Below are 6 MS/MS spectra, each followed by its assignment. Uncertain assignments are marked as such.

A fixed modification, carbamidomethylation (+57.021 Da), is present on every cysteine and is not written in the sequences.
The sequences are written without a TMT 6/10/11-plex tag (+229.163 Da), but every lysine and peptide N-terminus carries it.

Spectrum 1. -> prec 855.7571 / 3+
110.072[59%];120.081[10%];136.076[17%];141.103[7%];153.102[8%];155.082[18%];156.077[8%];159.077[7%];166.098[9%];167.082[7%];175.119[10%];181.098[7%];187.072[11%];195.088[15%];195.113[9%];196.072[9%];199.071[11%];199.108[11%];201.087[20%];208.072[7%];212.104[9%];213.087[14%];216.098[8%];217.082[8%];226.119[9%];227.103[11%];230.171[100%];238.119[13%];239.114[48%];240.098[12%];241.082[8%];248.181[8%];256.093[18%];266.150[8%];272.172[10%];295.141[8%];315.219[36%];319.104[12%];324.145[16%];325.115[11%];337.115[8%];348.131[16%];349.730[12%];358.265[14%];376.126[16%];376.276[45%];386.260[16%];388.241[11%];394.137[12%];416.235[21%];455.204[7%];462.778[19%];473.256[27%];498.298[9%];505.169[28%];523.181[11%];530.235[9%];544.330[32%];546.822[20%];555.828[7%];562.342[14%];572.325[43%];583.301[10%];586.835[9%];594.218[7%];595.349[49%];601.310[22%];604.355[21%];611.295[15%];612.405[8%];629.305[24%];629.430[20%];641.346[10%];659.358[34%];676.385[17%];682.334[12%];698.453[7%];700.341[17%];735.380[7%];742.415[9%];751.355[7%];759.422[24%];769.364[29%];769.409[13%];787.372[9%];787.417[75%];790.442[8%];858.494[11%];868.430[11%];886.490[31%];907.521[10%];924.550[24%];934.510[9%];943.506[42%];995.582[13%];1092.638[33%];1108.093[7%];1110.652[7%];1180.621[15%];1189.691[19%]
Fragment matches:
- y1 +K, 376.276
- y3 +PR, 629.430
- y3^2+, 315.219
- b2 +GE, 416.235
- b3 +G, 473.256
- b4 +V, 572.325
- b5 +S, 659.358
- b6 +Q, 787.417
- b7 +V, 886.490
- b8 +G, 943.506
- y1-18, 358.265
- y3-17, 612.405
- y4-98, 698.453
- y4-98^2+, 349.730
- y6-98, 924.550
- y6-98^2+, 462.778
- y7-98, 995.582
- y7-98^2+, 498.298
- y8-98, 1092.638
- y8-98^2+, 546.822
- y9-98, 1189.691
- y9-98^2+, 595.349
- b5-18, 641.346
- b6-18, 769.409
- b11-98, 1180.621
- a2, 388.241
- a4, 544.330
- a6, 759.422
- a7, 858.494
- int. GPG, 212.104
- int. PPA, 266.150
- int. T(ph)PP, 376.126
- tag ion, 230.171
Matches:
  GEGVSQVGPGT(ph)PPAPES(ph)PRK (prob. 99%)
Chemical formula: C99[13C]8H177N27[15N]2O39P2 | Taxon: Mus musculus | Order not shown by the fragments: G1-E2, P9-S17, P18-R19

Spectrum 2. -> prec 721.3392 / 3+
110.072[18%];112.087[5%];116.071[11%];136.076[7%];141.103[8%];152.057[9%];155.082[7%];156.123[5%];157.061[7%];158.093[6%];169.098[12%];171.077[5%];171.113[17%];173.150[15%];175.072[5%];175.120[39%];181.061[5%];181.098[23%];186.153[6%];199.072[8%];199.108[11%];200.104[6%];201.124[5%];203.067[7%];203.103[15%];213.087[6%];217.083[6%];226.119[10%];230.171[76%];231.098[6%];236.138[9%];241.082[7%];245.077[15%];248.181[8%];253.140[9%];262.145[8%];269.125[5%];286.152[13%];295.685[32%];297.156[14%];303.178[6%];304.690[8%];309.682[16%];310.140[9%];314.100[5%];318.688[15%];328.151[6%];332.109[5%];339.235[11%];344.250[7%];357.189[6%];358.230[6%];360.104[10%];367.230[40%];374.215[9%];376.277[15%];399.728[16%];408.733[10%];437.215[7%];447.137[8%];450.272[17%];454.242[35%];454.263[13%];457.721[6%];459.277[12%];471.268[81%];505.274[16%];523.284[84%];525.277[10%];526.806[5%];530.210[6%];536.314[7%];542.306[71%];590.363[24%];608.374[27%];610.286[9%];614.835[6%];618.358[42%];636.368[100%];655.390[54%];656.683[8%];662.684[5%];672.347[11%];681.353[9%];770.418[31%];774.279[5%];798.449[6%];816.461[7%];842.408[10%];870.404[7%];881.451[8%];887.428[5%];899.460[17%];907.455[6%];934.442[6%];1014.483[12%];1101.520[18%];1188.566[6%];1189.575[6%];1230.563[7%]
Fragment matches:
- y1 +R, 175.120
- y2 +Q, 303.178
- y3 +A, 374.215
- y4 +P, 471.268
- y4^2+, 236.138
- y5 +A, 542.306
- y6 +I, 655.390
- y7 +D, 770.418
- y8 +E, 899.460
- y9 +D, 1014.483
- y10 +S, 1101.520
- y11 +E, 1230.563
- b1 +H, 367.230
- b2 +S, 454.263
- y1-17, 158.093
- y2-17, 286.152
- y3-17, 357.189
- y4-17, 454.242
- y5-17, 525.277
- y8-18, 881.451
- b3-98, 523.284
- b3-98^2+, 262.145
- b4-98, 636.368
- b4-98^2+, 318.688
- b6-18^2+, 457.721
- a1, 339.235
- int. AP-28, 141.103
- int. AP, 169.098
- int. PT-28, 171.113
- int. SD-28, 175.072
- int. PT-18, 181.098
- int. ES-18, 199.072
- int. PT, 199.108
- int. AQ, 200.104
- int. SD, 203.067
- int. TE-28, 203.103
- int. TE-18, 213.087
- int. ES, 217.083
- int. TE, 231.098
- int. DE, 245.077
- int. PAQ, 297.156
- int. PTE-18, 310.140
- int. ESD-18, 314.100
- int. PTE, 328.151
- int. ESD, 332.109
- int. DED, 360.104
- int. SDED, 447.137
- int. PTESD, 530.210
- H immonium, 110.072
- R-17 immonium, 112.087
- tag ion, 230.171
Matches:
  HSS(ph)LPTESDEDIAPAQR (prob. 95%)
Chemical formula: C84[13C]4H142N24[15N]O36P | Taxon: Mus musculus | Order not shown by the fragments: S3-T6

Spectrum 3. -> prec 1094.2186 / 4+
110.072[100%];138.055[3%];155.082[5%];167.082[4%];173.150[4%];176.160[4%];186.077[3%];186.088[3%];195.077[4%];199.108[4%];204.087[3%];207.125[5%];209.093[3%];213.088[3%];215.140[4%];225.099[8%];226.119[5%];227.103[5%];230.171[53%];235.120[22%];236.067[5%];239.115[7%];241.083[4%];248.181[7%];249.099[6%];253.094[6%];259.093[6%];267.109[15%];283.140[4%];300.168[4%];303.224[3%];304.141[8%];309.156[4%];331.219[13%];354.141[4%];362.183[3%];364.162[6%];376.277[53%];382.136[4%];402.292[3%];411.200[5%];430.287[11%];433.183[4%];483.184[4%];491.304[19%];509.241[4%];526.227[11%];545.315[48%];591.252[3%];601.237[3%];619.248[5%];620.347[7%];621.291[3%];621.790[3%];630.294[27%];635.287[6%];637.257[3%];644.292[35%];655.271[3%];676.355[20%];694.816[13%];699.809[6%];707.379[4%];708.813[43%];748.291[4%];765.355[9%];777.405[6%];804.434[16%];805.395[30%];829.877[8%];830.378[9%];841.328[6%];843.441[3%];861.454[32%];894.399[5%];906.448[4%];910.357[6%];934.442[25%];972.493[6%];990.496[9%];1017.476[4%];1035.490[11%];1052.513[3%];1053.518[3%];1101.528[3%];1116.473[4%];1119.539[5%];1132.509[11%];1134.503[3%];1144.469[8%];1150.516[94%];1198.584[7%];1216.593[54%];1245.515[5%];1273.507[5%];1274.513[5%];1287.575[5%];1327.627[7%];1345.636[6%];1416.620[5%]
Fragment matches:
- y1 +K, 376.277
- y2 +D, 491.304
- y3 +E, 620.347
- y4 +S, 707.379
- y5 +P, 804.434
- y6 +G, 861.454
- y7 +E, 990.496
- y8 +E, 1119.539
- y9 +P, 1216.593
- y10 +E, 1345.636
- y21^2+, 1245.515
- b1 +T, 331.219
- b2 +V, 430.287
- b3 +D, 545.315
- b4 +M, 676.355
- b5 +E, 805.395
- b6 +E, 934.442
- b7 +T, 1035.490
- b8 +D, 1150.516
- b9 +H, 1287.575
- b9^2+, 644.292
- b10 +E, 1416.620
- b10^2+, 708.813
- b11^2+ +I, 765.355
- b12^2+ +E, 829.877
- b13^2+ +E, 894.399
- y6-18, 843.441
- y7-18, 972.493
- y8-18, 1101.528
- y9-18, 1198.584
- y10-18, 1327.627
- y18-17^2+, 1144.469
- b7-18, 1017.476
- b8-18, 1132.509
- b9-18^2+, 635.287
- b10-18^2+, 699.809
- a1, 303.224
- a2, 402.292
- a5, 777.405
- a6, 906.448
- int. PG, 155.082
- int. GQ, 186.088
- int. EP-28, 199.108
- int. PH-28, 207.125
- int. EP-18, 209.093
- int. DH-28, 225.099
- int. PGA, 226.119
- int. EP, 227.103
- int. PH, 235.120
- int. HE-28, 239.115
- int. EE-18, 241.083
- int. HE-18, 249.099
- int. DH, 253.094
- int. EE, 259.093
- int. HE, 267.109
- int. PGAG, 283.140
- int. TDH, 354.141
- int. PHE, 364.162
- int. DHE, 382.136
- int. PGAGQ, 411.200
- int. ETDH, 483.184
- int. HEIE, 509.241
- int. PGAGQD, 526.227
- H immonium, 110.072
- tag ion, 230.171
- b12^2+ iso1, 830.378
Matches:
  TVDMEETDHEIEEPGAGQDEGES(ph)PHEPEEGPSEDK (prob. 99%)
Chemical formula: C171[13C]8H272N43[15N]2O78PS | Order not shown by the fragments: G15-H25

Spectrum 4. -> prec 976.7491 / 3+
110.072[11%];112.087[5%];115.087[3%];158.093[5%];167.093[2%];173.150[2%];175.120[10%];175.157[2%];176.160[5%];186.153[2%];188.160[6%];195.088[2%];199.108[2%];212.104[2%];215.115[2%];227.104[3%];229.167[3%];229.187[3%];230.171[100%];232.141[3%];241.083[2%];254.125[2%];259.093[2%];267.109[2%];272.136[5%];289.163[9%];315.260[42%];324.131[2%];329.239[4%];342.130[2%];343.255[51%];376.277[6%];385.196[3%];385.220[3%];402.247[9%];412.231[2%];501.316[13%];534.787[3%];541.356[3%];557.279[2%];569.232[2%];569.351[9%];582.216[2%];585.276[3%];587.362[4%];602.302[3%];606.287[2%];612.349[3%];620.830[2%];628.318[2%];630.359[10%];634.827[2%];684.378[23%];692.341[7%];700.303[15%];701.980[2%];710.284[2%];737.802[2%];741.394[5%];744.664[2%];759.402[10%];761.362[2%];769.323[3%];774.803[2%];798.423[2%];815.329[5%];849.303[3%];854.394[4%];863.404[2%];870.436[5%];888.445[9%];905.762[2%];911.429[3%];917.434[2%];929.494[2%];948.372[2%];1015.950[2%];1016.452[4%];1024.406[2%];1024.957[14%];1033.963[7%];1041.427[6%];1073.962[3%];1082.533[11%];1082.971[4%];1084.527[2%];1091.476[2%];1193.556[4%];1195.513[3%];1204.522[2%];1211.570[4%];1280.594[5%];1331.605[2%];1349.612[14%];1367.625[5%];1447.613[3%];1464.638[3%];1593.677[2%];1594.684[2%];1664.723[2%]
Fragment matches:
- y1 +R, 175.120
- y2 +G, 232.141
- y3 +G, 289.163
- y4 +L, 402.247
- y5 +V, 501.316
- y6 +E, 630.359
- y7 +E, 759.402
- y8 +E, 888.445
- y10 +GH, 1082.533
- y11 +E, 1211.570
- y11^2+, 606.287
- b1 +L, 343.255
- b3 +PE, 569.351
- b4 +N(deam), 684.378
- b5 +G, 741.394
- b6 +G, 798.423
- b8^2+ +NR, 534.787
- b10^2+ +AE, 634.827
- b11^2+ +D, 692.341
- y1-17, 158.093
- y2-17, 215.115
- y3-17, 272.136
- y4-17, 385.220
- y6-18, 612.349
- y8-18, 870.436
- y11-18, 1193.556
- y12-98, 1280.594
- a1, 315.260
- a3, 541.356
- parent^2+, 1464.638
- int. GH-28, 167.093
- int. GH, 195.088
- int. PE-28, 199.108
- int. PE, 227.104
- int. EE-18, 241.083
- int. EE, 259.093
- int. HE, 267.109
- int. EGH, 324.131
- int. PEN(deam), 342.130
- int. GGNR, 385.196
- H immonium, 110.072
- R-17 immonium, 112.087
- tag ion, 230.171
Matches:
  LPEN(deam)GGNRAEDS(ph)S(ph)EGHEEEVLGGR (prob. 90%)
Chemical formula: C109[13C]4H181N34[15N]O52P2 | Taxon: Mus musculus | Order not shown by the fragments: P2-E3, N7-R8, A9-E10, G15-H16

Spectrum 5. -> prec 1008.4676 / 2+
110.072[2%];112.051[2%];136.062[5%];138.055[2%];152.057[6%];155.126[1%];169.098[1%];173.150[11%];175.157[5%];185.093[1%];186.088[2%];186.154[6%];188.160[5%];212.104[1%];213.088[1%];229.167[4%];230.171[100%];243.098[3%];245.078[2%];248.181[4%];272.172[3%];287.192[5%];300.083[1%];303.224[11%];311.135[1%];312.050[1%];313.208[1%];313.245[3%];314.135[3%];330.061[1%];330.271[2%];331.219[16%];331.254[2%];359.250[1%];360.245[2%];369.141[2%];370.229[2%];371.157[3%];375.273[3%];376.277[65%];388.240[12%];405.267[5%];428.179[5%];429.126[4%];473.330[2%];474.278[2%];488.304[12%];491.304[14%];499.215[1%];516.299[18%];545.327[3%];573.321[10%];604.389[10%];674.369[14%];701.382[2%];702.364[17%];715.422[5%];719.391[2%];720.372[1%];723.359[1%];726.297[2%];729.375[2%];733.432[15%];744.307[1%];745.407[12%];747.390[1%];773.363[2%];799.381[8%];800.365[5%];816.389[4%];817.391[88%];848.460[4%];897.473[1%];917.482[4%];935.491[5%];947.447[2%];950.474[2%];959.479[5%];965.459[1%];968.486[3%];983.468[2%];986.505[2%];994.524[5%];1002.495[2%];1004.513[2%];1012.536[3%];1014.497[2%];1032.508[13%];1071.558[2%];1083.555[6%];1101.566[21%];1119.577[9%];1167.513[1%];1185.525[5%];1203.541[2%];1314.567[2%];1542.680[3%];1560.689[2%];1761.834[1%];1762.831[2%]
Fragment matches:
- y1 +K, 376.277
- y2 +D, 491.304
- y3 +L, 604.389
- y4 +E, 733.432
- y5 +D, 848.460
- y6 +S, 935.491
- y9 +DPS(ph), 1314.567
- b1 +T, 331.219
- b2 +G, 388.240
- b3 +Q, 516.299
- b4 +G, 573.321
- b5 +E, 702.364
- b6 +D, 817.391
- y1-17, 359.250
- y2-17, 474.278
- y4-18, 715.422
- y6-18, 917.482
- y7-98, 1004.513
- y8-98, 1101.566
- b2-18, 370.229
- b6-18, 799.381
- b6-17, 800.365
- b8-98, 983.468
- b10-98, 1185.525
- b13-98, 1542.680
- a1, 303.224
- a2, 360.245
- a3, 488.304
- a4, 545.327
- a5, 674.369
- parent-98^2+, 959.479
- int. DP-28, 185.093
- int. GQ, 186.088
- int. DP, 213.088
- int. ED, 245.078
- tag ion, 230.171
Matches:
  TGQGEDPS(ph)SDELDK (prob. 95%)
  TGQGEDPSS(ph)DELDK (prob. 5%)
These differ only in where the modification sits.
Chemical formula: C74[13C]8H133N18[15N]2O36P | Taxon: Mus musculus | Order not shown by the fragments: P7-S8

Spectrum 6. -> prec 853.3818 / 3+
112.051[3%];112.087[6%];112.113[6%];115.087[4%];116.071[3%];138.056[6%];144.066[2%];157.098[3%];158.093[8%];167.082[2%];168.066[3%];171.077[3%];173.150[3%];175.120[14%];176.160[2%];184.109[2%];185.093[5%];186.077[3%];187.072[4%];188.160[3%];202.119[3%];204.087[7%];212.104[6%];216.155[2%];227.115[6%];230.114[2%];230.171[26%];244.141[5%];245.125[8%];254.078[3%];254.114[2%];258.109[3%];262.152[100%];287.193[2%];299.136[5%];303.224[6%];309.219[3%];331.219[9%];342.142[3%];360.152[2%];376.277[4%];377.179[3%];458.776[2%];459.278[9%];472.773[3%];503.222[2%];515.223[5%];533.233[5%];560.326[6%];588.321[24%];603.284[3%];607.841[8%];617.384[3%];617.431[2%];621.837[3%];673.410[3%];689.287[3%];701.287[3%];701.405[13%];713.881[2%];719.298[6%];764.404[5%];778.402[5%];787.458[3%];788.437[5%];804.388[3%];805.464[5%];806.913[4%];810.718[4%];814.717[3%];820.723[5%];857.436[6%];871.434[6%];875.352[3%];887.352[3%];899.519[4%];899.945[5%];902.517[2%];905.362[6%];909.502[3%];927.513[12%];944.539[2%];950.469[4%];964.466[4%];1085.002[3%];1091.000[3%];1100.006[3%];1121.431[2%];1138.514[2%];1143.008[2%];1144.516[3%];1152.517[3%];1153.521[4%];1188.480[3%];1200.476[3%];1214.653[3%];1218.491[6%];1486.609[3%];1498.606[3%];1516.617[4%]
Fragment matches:
- y1 +R, 175.120
- y2 +S, 262.152
- y3 +D, 377.179
- b1 +T, 331.219
- b2 +Q, 459.278
- b3 +E, 588.321
- b4 +I, 701.405
- b5 +S, 788.437
- b6 +R, 944.539
- b6^2+, 472.773
- b9^2+ +PNS, 621.837
- b11^2+ +PS, 713.881
- b12^2+ +E, 778.402
- b13^2+ +G, 806.913
- b14^2+ +E, 871.434
- b15^2+ +G, 899.945
- b16^2+ +E, 964.466
- y1-17, 158.093
- y2-18, 244.141
- y2-17, 245.125
- y3-17, 360.152
- y5-98, 533.233
- y7-98, 719.298
- y9-98, 905.362
- y11-98, 1121.431
- y12-98, 1218.491
- y15-98, 1516.617
- b6-17, 927.513
- b19-98^2+, 1100.006
- a1, 303.224
- a3, 560.326
- a4, 673.410
- parent-98^3+, 820.723
- int. SP-28, 157.098
- int. SP-18, 167.082
- int. PN-28, 184.109
- int. SP, 185.093
- int. EG, 187.072
- int. PN, 212.104
- int. QE-28, 230.114
- int. QE, 258.109
- int. PNS, 299.136
- R-17 immonium, 112.087
- tag ion, 230.171
Matches:
  TQEISRPNSPSEGEGES(ph)SDSR (prob. 70%)
  TQEISRPNSPSEGEGESS(ph)DSR (prob. 30%)
These differ only in where the modification sits.
Taxon: Mus musculus

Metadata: Organism of origin: Mus musculus.